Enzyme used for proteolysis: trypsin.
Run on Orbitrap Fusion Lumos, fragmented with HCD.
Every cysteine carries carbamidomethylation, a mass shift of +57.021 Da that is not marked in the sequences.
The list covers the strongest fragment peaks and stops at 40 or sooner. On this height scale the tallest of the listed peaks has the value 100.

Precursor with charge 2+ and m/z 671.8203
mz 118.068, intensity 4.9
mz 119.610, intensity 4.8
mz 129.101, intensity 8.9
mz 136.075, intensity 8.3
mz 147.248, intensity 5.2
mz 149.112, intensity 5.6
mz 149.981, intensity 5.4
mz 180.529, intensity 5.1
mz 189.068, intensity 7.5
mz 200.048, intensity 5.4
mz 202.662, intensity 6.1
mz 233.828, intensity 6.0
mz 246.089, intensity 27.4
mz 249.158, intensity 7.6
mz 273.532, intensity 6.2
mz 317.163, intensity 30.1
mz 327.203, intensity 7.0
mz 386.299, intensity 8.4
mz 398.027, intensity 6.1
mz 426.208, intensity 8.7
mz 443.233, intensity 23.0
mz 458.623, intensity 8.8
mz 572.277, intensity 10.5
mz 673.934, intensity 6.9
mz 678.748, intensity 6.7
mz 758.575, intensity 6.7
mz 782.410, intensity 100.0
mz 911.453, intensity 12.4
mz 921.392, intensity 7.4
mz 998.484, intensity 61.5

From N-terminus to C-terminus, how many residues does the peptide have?
Number of residues: 13.

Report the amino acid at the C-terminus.
Residue: arginine (R).

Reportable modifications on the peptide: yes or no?
No, there is none to report.

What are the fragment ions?
189.068 -> b2; 246.089 -> b3; 426.208 -> y4-NH3; 443.233 -> y4; 572.277 -> y5; 782.410 -> y7; 911.453 -> y8; 998.484 -> y9

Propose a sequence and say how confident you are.
MGGVSEPLEPNGR - very high

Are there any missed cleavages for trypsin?
There are none.

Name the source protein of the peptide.
Myeloperoxidase (Mpo, P11247), residues 618 to 630.